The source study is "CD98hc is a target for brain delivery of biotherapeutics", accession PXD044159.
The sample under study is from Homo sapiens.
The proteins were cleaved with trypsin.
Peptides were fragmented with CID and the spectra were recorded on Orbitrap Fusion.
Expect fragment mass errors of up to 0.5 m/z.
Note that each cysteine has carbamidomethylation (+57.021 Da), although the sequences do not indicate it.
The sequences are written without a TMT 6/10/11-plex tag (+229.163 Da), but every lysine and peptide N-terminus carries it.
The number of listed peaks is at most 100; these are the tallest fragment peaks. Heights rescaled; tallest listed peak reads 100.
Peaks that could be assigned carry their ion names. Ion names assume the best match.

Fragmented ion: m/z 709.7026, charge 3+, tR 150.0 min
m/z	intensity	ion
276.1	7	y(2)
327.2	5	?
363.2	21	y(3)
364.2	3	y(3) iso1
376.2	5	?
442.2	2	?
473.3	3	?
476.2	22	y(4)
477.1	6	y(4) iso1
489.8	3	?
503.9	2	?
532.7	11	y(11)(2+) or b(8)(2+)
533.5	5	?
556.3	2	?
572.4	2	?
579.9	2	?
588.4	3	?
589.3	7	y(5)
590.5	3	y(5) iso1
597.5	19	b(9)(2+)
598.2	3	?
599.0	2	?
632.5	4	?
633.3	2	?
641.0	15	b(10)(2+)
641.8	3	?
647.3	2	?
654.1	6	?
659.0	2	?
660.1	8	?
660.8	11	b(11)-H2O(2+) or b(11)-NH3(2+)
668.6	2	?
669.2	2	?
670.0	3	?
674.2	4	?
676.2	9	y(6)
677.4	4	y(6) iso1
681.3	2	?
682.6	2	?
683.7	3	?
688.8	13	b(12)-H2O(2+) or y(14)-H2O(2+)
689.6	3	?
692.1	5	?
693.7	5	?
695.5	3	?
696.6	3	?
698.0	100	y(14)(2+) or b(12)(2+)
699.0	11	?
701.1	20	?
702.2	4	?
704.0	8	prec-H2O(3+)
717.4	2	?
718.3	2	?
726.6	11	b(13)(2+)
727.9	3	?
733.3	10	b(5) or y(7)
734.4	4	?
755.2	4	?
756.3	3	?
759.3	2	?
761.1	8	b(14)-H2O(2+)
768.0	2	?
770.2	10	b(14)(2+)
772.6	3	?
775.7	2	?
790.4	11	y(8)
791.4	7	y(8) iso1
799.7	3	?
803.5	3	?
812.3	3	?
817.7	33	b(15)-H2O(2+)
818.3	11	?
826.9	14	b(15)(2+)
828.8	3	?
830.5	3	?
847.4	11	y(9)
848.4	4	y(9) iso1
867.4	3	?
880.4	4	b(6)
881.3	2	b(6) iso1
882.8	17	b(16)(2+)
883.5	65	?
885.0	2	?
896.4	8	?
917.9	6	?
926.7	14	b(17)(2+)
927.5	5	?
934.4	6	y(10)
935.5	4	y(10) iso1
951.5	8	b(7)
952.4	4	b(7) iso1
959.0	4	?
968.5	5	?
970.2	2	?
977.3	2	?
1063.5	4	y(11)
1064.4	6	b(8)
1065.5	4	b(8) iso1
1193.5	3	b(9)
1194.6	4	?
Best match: TGMVDFALESGGGSILSTR 0.99
Modifications: only the fixed ones
Precursor error: -1.0 ppm
Explained intensity: 60%
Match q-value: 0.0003
From protein: SUN domain-containing protein 1 (SUN1, O94901)
Residues: 611-629
Precursor neutral mass: 2126.086 Da
Residues the ladder does not order: T1-F6, T18-R19